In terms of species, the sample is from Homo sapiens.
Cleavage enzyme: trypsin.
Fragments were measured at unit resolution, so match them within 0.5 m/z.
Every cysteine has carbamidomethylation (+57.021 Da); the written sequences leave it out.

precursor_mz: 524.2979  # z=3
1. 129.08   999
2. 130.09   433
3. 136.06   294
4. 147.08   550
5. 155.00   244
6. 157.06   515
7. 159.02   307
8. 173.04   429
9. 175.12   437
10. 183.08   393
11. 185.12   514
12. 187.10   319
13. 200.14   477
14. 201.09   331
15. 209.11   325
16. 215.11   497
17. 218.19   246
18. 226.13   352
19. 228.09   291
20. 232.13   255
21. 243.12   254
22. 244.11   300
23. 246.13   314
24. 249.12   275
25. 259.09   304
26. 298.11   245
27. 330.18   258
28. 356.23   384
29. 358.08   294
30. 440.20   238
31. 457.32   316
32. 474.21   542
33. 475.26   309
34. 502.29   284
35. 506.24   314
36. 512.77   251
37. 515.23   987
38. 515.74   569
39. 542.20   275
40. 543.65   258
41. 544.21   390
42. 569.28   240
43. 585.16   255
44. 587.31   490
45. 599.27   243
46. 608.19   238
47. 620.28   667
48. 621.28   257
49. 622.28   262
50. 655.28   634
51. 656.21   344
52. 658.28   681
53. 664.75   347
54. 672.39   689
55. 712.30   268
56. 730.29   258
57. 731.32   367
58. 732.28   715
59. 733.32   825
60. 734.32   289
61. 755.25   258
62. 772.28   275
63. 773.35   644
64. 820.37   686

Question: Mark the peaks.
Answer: 147.08 y_1 +K; 218.19 y_2 +A; 474.21 y_4 +QK; 587.31 y_5 +L; 658.28 y_6 +A; 773.35 y_7 +D; 515.23 y_9++ +LE[+14.0157]; 544.21 y_10++ +G; 608.19 y_11++ +E; 664.75 y_12++ +L; 356.23 b_3 +NKL; 542.20 b_5 +EG; 655.28 b_6 +L; 457.32 b_8++ +E[+14.0157]D; 569.28 y_5-H2O; 599.27 y_11-H2O++; 215.11 a_2; 243.12 b_2 or b_4++; 656.21 b_6 M+1

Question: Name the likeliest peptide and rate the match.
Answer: NKLEGLE[+14.0157]DALQKAK
ID confidence: fairly high, 85%
Not ruled out: another sequence or form (very low, 15%)